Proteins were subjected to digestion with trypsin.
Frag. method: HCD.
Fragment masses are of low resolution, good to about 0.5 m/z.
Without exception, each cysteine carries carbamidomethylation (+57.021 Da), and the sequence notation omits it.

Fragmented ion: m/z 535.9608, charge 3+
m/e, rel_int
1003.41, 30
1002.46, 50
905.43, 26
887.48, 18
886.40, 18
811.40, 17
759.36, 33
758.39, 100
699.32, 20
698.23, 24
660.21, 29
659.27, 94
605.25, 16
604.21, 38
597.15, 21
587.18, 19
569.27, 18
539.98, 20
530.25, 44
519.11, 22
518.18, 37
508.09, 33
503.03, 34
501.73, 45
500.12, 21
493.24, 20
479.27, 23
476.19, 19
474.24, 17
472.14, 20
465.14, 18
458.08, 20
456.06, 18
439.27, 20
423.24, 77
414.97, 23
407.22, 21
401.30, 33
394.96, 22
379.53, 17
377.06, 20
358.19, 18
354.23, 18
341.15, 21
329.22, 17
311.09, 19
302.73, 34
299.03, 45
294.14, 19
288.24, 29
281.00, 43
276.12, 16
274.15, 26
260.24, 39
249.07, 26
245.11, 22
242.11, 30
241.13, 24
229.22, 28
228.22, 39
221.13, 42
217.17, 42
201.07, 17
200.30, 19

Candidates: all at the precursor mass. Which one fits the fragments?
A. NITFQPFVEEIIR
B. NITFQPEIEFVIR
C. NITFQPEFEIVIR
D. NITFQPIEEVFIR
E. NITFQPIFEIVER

Final answer: A, NITFQPFVEEIIR.

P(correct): 99%
Fragment ions:
mz,ion
228.22,b2+
288.24,y2+
311.09,b3-H2O+
329.22,b3+
401.30,y3+
474.24,b8++
476.19,b4+
501.73,y8++
530.25,y4+
587.18,b5-NH3+
604.21,b5+
605.25,b5+ isotope
659.27,y5+
660.21,y5+ isotope
758.39,y6+
759.36,y6+ isotope
905.43,y7+
1002.46,y8+
1003.41,y8+ isotope